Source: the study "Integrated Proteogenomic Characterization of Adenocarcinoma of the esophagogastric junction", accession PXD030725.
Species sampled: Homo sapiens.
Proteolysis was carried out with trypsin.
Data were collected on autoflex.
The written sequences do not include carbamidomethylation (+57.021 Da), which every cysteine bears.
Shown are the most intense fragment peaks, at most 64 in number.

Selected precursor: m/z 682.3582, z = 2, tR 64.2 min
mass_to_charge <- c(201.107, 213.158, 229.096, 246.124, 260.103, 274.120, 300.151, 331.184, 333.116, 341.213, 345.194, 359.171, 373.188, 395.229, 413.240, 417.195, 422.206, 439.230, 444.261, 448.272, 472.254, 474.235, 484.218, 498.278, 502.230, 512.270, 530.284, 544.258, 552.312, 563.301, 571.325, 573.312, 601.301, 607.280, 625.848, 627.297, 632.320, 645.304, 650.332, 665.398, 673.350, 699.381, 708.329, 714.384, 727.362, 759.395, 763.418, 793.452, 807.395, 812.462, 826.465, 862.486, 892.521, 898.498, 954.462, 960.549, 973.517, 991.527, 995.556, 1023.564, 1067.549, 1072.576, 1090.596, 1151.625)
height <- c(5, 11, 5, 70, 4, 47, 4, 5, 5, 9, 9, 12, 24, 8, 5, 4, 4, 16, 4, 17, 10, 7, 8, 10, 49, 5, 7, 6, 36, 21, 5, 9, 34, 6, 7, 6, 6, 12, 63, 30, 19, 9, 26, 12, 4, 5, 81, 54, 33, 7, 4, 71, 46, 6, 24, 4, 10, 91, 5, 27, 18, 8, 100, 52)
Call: CIVEVISDTLSK
P(correct): 99%
Modifications: only the fixed ones
Formula: C58H102N14O21S
Calculated mass: 1362.7065 Da
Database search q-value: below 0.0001
Species: Homo sapiens
Stretches of unproven order: C1-I2, T9-K12
Fragment ions: [(213.158, "IV internal"), (246.124, "a2"), (274.120, "b2"), (345.194, "a3"), (373.188, "b3"), (417.195, "ISDT internal"), (448.272, "y4"), (474.235, "a4"), (484.218, "b4-H2O"), (502.230, "b4"), (563.301, "y5"), (601.301, "b5"), (632.320, "y6-H2O"), (650.332, "y6"), (673.350, "parent-H2O^2+"), (714.384, "b6"), (763.418, "y7"), (862.486, "y8"), (973.517, "y9-H2O"), (991.527, "y9"), (1072.576, "y10-H2O"), (1090.596, "y10")]